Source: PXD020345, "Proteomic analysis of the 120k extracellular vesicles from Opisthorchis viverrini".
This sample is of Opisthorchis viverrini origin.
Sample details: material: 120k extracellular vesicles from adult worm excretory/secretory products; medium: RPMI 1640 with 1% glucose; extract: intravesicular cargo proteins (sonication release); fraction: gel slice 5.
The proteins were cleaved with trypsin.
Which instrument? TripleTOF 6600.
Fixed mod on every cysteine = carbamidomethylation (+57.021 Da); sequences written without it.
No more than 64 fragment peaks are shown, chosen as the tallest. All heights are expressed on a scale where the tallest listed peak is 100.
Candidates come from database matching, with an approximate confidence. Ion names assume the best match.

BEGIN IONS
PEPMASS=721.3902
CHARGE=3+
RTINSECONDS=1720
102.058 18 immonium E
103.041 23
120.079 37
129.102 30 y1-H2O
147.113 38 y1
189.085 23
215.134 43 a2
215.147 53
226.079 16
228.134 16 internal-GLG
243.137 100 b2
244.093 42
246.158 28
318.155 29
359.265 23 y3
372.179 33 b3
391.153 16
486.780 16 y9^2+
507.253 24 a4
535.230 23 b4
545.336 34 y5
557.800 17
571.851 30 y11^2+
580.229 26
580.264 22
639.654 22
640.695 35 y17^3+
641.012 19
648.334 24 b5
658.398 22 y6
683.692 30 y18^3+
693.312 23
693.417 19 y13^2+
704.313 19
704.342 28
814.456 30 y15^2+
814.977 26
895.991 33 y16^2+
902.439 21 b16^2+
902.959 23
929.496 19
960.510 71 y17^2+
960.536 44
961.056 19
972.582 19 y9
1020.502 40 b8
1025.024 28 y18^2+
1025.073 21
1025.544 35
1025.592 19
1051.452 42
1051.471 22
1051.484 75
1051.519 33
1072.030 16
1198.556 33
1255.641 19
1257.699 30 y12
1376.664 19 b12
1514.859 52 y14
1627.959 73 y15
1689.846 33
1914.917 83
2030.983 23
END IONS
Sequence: IEEYLEKDGLGEKLADVIK
How sure: confident
Calculated monoisotopic mass: 2161.1518 Da; Mass error: -1.4 ppm; Explained intensity: 49%; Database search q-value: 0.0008; Species: Opisthorchis viverrini; Observed mass: 2161.149 Da; Order not shown by the fragments: G9-L10, G11-E12, A15-D16, V17-I18